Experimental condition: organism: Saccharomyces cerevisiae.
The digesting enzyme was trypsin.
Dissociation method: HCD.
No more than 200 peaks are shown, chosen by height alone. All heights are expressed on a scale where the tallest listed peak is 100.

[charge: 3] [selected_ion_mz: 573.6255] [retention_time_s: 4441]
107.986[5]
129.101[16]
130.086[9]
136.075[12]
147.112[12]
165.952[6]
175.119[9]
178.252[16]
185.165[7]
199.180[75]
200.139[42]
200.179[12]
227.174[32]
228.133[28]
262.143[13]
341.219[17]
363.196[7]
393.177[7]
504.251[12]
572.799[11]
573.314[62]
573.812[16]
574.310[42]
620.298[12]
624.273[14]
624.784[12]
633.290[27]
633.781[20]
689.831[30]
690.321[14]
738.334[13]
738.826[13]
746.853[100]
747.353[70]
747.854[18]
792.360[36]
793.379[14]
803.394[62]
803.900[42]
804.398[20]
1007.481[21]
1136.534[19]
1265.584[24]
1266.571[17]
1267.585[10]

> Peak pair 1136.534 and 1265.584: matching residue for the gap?
The spacing of 129.050 matches glutamate (E), whose residue mass is 129.043.

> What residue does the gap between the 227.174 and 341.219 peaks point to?
A difference of 114.045 is observed; it matches asparagine (N), residue mass 114.043.

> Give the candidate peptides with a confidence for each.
{"ILNIEESKGDLNMDK": "99%"}

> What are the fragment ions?
129.10 y(1)-H2O+; 130.09 y(1)-NH3+; 147.11 y(1)+; 199.18 a(2)+; 200.14 internal LN-CO; 227.17 b(2)+; 228.13 internal LN; 262.14 y(2)+; 341.22 b(3)+; 393.18 y(3)+; 504.25 y(9)++; 620.30 y(5)+; 624.27 y(11)-H2O++; 624.78 y(11)-NH3++; 633.29 y(11)++; 689.83 y(12)++; 738.33 y(13)-NH3++; 746.85 y(13)++; 747.35 y(13)++ iso1; 747.85 y(13)++ iso2; 792.36 y(7)+; 803.39 y(14)++; 803.90 y(14)++ iso1; 804.40 y(14)++ iso2; 1007.48 y(9)+; 1136.53 y(10)+; 1265.58 y(11)+

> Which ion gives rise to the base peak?
The m/z 746.853 peak is y(13)++, meaning the last 13 residues (NIEESKGDLNMDK), charge 2+.

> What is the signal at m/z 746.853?
mz=746.853; ion=y(13)++; description=the last 13 residues (NIEESKGDLNMDK), charge 2+